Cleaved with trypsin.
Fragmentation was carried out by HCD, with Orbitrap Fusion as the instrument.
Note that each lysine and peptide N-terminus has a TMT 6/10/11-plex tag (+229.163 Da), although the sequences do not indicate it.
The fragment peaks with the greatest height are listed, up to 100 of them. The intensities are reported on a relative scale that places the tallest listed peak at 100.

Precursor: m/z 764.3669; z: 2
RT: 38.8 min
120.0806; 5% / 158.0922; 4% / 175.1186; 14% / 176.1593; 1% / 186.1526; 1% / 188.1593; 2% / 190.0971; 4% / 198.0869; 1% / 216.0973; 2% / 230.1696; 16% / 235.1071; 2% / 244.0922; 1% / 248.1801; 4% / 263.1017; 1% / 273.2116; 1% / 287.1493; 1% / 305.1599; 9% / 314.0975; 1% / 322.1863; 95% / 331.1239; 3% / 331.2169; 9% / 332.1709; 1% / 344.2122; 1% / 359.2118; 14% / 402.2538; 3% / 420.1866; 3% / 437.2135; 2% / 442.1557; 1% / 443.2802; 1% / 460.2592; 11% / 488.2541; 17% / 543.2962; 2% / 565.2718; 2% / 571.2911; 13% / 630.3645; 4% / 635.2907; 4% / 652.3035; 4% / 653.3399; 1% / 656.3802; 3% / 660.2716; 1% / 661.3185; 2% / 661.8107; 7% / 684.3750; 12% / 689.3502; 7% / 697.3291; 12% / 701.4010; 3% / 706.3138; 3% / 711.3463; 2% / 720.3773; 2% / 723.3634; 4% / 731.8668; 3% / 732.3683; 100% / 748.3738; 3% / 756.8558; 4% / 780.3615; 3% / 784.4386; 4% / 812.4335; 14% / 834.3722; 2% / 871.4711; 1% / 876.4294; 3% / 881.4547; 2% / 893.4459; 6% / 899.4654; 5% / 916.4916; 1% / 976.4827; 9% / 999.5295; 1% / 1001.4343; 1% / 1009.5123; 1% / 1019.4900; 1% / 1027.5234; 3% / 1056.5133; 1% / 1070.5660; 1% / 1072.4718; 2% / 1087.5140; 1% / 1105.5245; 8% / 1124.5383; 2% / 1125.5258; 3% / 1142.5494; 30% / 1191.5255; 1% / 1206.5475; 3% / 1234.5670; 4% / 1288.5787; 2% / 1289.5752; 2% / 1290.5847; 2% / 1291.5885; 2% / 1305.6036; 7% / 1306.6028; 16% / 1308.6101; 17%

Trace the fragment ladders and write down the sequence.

The neutral mass is 1526.719 Da for the 2+ precursor at m/z 764.3669.

Take water plus a proton (19.018) as the start and read the y series from the C-terminus:
y1 175.1186: +156.1008 = R
y2 322.1863: +147.0677 = F
y3 437.2135: +115.0272 = D
y4 565.2718: +128.0583 = Q
y5 652.3035: +87.0317 = S
y6 780.3615: +128.0580 = Q
y7 893.4459: +113.0844 = L/I
Step from the final y ion to the whole peptide (MH+): 634.28 = residues not identified by this step

b series from the N-terminal end, starting value H+ (1.007):
b1 359.2118: +358.2045 = E with the terminal +229.16
b2 488.2541: +129.0423 = E
b3 635.2907: +147.0366 = M(+15.99)
b4 748.3738: +113.0831 = L/I
b5 876.4294: +128.0556 = Q
b? 1206.5475: +330.1181 = residues not identified by this step
From the end of the b ladder to the whole peptide (MH+, less water): 303.17 = a gap that fits F + R (order open)

The peptide assignment is EEM[Oxidation]LQSQDFR, for which the calculated mass is 1526.724 Da. The mass differences alone cannot distinguish L from I.

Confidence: 99%
Annotation:
732.37 p-CH4SO 2+
322.19 y2
1142.55 b8-CH4SO
488.25 b2
230.17 tag ion
175.12 y1
812.43 b5-CH4SO
359.21 b1
571.29 b3-CH4SO
684.38 b4-CH4SO
460.26 a2
331.22 a1
976.48 y8-CH4SO
305.16 y2-NH3
1105.52 y9-CH4SO
893.45 y7
899.47 b6-CH4SO
120.08 imm F
635.29 b3
158.09 y1-NH3
652.30 y5
780.36 y6
1027.52 b7-CH4SO
420.19 y3-NH3
876.43 b5
748.37 b4
331.12 int SQD
1206.55 b8
565.27 y4
720.38 a4
437.21 y3